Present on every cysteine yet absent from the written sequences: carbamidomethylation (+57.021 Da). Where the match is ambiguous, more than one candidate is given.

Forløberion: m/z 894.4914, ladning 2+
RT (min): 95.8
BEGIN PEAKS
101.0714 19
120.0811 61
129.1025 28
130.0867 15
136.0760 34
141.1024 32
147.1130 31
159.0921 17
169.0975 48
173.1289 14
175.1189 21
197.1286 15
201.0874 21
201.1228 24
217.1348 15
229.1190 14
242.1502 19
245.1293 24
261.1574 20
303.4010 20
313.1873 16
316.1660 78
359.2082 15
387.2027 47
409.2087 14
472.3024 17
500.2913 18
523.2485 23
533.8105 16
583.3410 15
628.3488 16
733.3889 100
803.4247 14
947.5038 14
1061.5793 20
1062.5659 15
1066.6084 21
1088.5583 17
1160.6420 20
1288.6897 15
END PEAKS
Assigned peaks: imm(Q) at 101.0714 | imm(F) at 120.0811 | y(1)-H2O at 129.1025 | y(1)-NH3 at 130.0867 | a(2) at 141.1024 | y(1) at 147.1130 | b(2) at 169.0975 | int PF-CO at 217.1348 | int LQ at 242.1502 | int PF at 245.1293 | int ALQ at 313.1873 | b(3) at 316.1660 | a(4) at 359.2082 | b(4) at 387.2027 | y(3) at 409.2087 | b(5) at 500.2913 | y(4) at 523.2485 | b(6) at 628.3488 | y(6) at 733.3889 | y(10) at 1160.6420 | y(11) at 1288.6897
Best match: APFALQVNTLPLNFDK
Confidence: confident, 99%
Elemental formula: C84H130N20O23 | Monoisotopic mass: 1786.9618 Da | Bonds covered: 9 of 15 | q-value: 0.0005 | Protein match: Pregnancy zone protein (Pzp, Q61838) | Residues: 1358-1373 | Protein's organism: Mus musculus | Neutral mass: 1786.968 Da

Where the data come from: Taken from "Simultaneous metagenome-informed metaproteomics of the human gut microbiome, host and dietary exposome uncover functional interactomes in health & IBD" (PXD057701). Species in the dataset: Homo sapiens and Mus musculus. The peptides come from proteins digested with trypsin. Fragmentation: HCD.